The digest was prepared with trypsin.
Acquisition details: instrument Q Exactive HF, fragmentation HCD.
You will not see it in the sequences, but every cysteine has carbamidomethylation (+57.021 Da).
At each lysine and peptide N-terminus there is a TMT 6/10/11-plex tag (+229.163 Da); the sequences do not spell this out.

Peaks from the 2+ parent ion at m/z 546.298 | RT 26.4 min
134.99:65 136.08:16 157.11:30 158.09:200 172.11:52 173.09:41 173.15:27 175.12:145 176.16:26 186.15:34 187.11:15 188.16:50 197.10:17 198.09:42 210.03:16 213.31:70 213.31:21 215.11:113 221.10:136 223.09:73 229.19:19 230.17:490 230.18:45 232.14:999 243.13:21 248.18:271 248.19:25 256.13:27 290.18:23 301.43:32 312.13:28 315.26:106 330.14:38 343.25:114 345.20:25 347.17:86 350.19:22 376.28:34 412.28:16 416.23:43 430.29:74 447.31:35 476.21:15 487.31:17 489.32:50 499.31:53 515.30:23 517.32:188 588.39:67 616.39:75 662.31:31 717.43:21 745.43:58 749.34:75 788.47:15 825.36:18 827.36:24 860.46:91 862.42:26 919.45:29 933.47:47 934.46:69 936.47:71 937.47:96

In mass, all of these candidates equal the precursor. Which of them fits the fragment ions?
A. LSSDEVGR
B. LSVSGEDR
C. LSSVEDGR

Best fit: C
Looking at matched b and y ions, we get 8 for A, 7 for B and 12 for C.

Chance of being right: 99%
Identified fragments: 175.12 = y1 +R, 232.14 = y2 +G, 347.17 = y3 +D, 476.21 = y4 +E, 662.31 = y6 +SV, 749.34 = y7 +S, 343.25 = b1 +L, 430.29 = b2 +S, 517.32 = b3 +S, 616.39 = b4 +V, 745.43 = b5 +E, 860.46 = b6 +D, 157.11 = y1-H2O, 158.09 = y1-NH3, 215.11 = y2-NH3, 330.14 = y3-NH3, 412.28 = b2-H2O, 499.31 = b3-H2O, 315.26 = a1, 489.32 = a3, 588.39 = a4, 717.43 = a5, 187.11 = int. SV, 230.17 = cleaved tag